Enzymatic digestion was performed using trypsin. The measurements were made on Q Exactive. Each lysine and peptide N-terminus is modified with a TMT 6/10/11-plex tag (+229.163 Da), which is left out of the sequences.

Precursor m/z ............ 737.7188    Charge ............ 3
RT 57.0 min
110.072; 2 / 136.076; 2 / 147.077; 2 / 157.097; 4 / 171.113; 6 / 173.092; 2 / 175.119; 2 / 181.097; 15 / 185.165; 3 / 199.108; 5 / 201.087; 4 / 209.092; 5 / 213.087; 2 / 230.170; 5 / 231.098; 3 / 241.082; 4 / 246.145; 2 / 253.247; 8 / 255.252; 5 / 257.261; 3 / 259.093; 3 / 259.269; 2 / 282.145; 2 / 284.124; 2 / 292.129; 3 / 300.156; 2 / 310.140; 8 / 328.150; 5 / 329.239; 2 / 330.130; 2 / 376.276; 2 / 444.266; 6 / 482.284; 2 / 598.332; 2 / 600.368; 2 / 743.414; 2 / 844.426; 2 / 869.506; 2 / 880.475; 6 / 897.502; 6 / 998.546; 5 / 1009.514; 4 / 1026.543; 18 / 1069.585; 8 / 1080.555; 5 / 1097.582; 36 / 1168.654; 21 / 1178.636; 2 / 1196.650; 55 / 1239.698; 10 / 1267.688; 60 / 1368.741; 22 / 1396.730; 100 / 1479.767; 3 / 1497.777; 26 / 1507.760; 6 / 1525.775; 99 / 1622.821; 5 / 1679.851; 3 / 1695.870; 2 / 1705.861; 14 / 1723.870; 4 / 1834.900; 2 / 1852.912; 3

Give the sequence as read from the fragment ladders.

At charge 3+, a precursor m/z of 737.7188 gives a neutral mass of 2210.135 Da.

Series: b; read from: N-terminus; start: a proton (1.007):
b1 329.239: +328.232 = V with the terminal +229.16
b2 444.266: +115.027 = D
b3 600.368: +156.102 = R
b? 897.502: +297.134 = unidentified residues
b? 1026.543: +129.041 = E
b? 1097.582: +71.039 = A
b? 1196.650: +99.068 = V
b? 1267.688: +71.038 = A
b? 1396.730: +129.042 = E
b? 1525.775: +129.045 = E
b? 1622.821: +97.046 = P
b? 1723.870: +101.049 = T
b? 1852.912: +129.042 = E
Beyond the last b ion, up to the whole peptide (MH+, less water): 340.22 = unidentified residues

What the steps support is VDR[gap 297.134]EAVAEEPTE[gap 340.22]; they leave the rest open.

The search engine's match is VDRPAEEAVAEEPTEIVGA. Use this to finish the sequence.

PAE accounts for the 297.134 gap (calc. 297.132).
IVGA accounts for the 340.22 gap (calc. 340.211).
The peptide's calculated mass is 2210.127 Da.

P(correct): 0.99
Interpreted peaks:
ion	m/z
y2	147.077
int VG	157.097
int AV	171.113
int AE-CO	173.092
int PT-H2O	181.097
int PT	199.108
int AE	201.087
int TE-H2O	213.087
whole tag	230.170
int TE	231.098
int EE-H2O	241.082
y3	246.145
int EE	259.093
int EAV-H2O	282.145
int EAV	300.156
int EPT-H2O	310.140
int EPT	328.150
b1	329.239
int AEE	330.130
b2	444.266
b3	600.368
a6	869.506
b6-NH3	880.475
b6	897.502
a7	998.546
b7-NH3	1009.514
b7	1026.543
a8	1069.585
b8-NH3	1080.555
b8	1097.582
a9	1168.654
b9-H2O	1178.636
b9	1196.650
a10	1239.698
b10	1267.688
a11	1368.741
b11	1396.730
a12	1497.777
b12-H2O	1507.760
b12	1525.775
b13	1622.821
a14	1695.870
b14-H2O	1705.861
b14	1723.870
b15-H2O	1834.900
b15	1852.912